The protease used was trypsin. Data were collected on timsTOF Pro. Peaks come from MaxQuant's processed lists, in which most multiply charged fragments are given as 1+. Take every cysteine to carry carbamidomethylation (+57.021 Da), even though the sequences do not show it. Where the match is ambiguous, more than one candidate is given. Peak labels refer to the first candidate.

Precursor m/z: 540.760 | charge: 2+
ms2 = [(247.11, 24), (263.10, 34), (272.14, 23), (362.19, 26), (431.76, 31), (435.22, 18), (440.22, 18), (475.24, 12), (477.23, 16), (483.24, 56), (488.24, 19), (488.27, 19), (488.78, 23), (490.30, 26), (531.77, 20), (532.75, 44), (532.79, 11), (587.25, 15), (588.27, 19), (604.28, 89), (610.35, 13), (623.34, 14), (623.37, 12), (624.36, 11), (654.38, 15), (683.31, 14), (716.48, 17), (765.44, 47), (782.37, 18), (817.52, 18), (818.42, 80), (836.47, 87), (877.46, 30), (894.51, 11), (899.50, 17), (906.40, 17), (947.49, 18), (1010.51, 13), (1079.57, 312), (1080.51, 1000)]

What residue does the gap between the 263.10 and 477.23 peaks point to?
The residue matching the gap of 214.13 is lysine (K) with hydroxyisobutyrylation, residue mass 214.13.

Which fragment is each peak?
263.10 b2 | 475.24 y3 | 477.23 b3 | 483.24 y6++ | 587.25 y4-NH3 | 588.27 b4-H2O | 604.28 y4 | 818.42 y5 | 906.40 b6 | 947.49 y6-H2O | 1080.51 parent

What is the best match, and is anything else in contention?
DFK[hydroxyisobutyryl]EYHR [90%]

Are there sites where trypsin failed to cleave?
No missed sites.

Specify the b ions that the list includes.
b2, b3 and b6.

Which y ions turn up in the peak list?
y3, y4, y5 and y6.